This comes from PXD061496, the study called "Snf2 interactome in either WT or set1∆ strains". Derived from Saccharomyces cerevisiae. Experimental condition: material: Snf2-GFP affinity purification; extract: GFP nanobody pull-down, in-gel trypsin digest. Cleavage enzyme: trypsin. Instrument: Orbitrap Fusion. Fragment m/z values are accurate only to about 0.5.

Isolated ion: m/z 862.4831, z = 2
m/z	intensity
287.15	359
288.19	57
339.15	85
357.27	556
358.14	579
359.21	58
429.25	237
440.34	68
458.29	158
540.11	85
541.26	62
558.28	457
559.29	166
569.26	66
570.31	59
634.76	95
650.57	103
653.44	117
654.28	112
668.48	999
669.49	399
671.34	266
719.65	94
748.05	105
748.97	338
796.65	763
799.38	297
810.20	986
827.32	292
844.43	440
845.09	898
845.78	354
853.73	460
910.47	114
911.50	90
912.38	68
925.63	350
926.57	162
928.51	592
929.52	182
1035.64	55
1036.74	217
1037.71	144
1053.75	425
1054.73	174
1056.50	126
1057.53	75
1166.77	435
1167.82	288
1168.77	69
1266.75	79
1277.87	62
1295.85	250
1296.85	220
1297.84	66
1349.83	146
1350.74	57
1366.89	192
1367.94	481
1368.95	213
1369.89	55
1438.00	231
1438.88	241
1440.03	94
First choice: (+57.02)-TQAAELQEKPLTPLK - likely, 65%
Marked peaks:
  357.27 y(3)
  458.29 y(4)
  668.48 y(6)
  796.65 y(7)
  925.63 y(8)
  1053.75 y(9)
  1166.77 y(10)
  1295.85 y(11)
  1366.89 y(12)
  1438.00 y(13)
  719.65 y(13)^2+
  287.15 b(2)
  358.14 b(3)
  429.25 b(4)
  558.28 b(5)
  671.34 b(6)
  799.38 b(7)
  928.51 b(8)
  1056.50 b(9)
  1266.75 b(11)
  440.34 y(4)-18
  650.57 y(6)-18
  1035.64 y(9)-18
  1036.74 y(9)-17
  1277.87 y(11)-18
  653.44 b(6)-18
  910.47 b(8)-18
  1349.83 y(12)-17 or b(12)-18
  853.73 p-18^2+
  359.21 b(3) isotope
  559.29 b(5) isotope
  669.49 y(6) isotope
  926.57 y(8) isotope
  929.52 b(8) isotope
  1037.71 y(9)-17 isotope
  1054.73 y(9) isotope
  1057.53 b(9) isotope
  1167.82 y(10) isotope
  1296.85 y(11) isotope
  1438.88 y(13) isotope